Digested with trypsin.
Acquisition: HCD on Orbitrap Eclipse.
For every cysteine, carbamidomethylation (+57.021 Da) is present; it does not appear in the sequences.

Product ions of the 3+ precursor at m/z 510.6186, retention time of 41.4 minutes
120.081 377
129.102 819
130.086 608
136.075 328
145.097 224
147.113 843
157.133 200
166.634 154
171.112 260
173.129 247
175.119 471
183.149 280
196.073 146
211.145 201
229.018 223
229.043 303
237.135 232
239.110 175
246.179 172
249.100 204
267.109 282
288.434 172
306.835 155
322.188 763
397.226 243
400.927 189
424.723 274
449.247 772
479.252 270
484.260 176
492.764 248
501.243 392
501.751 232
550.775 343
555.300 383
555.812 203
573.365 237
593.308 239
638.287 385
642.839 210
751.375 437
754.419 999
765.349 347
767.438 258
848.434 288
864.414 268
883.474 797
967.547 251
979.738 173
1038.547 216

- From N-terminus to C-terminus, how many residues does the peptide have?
  It has 15 residues.

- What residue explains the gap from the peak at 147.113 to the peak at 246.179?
  gap=99.066; residue=valine (V); residue mass=99.068

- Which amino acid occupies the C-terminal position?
  K = lysine.

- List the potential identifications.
  ALHVAAAEGHVEVVK
ID confidence: 99%
Not ruled out: none found

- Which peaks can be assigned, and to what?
  147.113 y1; 129.102 y1-H2O; 449.247 y13+++; 322.188 b3; 130.086 y1-NH3; 555.300 y11++; 479.252 b10++; 767.438 y7; 173.129 y3++; 593.308 b12++; 573.365 y5; 1038.547 y10; 642.839 b13++; 157.133 a2; 484.260 y9++; 246.179 y2